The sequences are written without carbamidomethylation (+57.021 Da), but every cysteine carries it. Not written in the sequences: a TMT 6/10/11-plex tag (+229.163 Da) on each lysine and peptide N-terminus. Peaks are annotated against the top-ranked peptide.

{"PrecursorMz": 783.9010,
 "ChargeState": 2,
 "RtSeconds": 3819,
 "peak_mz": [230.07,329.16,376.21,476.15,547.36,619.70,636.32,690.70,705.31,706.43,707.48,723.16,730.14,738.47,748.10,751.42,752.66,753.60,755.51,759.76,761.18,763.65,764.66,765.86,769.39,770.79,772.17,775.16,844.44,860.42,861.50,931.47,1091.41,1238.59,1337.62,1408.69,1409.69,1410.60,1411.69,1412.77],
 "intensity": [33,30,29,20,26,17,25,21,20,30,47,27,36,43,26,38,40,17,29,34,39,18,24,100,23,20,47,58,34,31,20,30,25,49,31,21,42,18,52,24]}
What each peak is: 775.16 = precursor-18(2+); 1238.59 = y8; 707.48 = y4; 844.44 = y5; 860.42 = b5; 329.16 = b1; 931.47 = y6; 376.21 = y1; 547.36 = y3; 1091.41 = y7; 636.32 = b3; 705.31 = b4-18; 861.50 = b5 M+1; 476.15 = b2; 619.70 = y8(2+)
Interpretation: VFCSHCGNK
ID confidence: 99%
Formula: C61[13C]8H109N17[15N]2O18S2
Monoisotopic mass: 1565.7848 Da
Precursor mass error: +1.7 ppm
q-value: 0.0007
Protein match: RNA-binding protein NOB1 (NOB1, Q9ULX3)
Protein positions: 283-291
Order not shown by the fragments: G7-N8

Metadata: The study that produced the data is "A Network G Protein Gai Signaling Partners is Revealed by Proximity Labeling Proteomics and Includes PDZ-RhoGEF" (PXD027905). Material from Homo sapiens was analysed. The protease used was trypsin. Fragmentation: CID; instrument: Orbitrap Fusion. Fragment m/z values are accurate only to about 0.5.